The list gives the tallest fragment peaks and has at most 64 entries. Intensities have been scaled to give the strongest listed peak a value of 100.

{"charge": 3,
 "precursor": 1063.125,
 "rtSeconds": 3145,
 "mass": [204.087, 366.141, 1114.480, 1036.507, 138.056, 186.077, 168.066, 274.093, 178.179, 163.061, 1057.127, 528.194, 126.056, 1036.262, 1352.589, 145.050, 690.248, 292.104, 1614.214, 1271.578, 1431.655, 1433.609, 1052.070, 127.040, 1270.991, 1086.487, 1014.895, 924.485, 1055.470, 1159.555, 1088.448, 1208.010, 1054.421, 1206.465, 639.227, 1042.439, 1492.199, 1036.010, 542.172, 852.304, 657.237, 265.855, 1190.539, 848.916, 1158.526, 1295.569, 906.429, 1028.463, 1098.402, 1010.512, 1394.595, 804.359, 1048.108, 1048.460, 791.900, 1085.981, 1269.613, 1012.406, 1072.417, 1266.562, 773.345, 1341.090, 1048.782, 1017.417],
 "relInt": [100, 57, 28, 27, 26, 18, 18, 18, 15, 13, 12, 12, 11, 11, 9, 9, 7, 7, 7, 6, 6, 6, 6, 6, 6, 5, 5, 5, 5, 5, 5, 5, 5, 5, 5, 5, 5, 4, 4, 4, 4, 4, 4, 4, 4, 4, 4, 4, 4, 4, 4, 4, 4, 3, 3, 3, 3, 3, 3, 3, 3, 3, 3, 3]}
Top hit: REDKEDEDDEDDDVSHVDEEDVLGVQR
Estimated probability: 90%
Molecular formula: C126H195N37O60
Calculated mass: 3186.3345 Da
Intensity explained: 10%
Cleavages seen: 7 of 26
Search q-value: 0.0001
Measured neutral mass: 3186.353 Da
Order not shown by the fragments: R1-D6, E7-D8, E10-D11, D13-V17, E19-R27
Interpreted peaks:
b6	773.345
y15^2+	848.916
y16^2+	906.429
b17^2+	1014.895
b8	1017.417
y18^2+	1028.463
p-H2O^3+	1057.127
b18^2+	1072.417
y19^2+	1085.981
y19^2+ isotope	1086.487
y10	1159.555
y21^2+	1208.010

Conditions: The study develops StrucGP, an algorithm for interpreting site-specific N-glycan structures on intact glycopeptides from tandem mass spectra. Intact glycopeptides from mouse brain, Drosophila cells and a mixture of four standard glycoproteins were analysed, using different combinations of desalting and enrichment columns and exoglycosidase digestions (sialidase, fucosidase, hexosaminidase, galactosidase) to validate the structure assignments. Sample details: organism: Mus musculus; material: brain; treatment: untreated; extract: MAX glycopeptide enrichment. Peptides were produced with trypsin as the protease. Mass spectrometer: Orbitrap Fusion Lumos. Fragmentation method: HCD.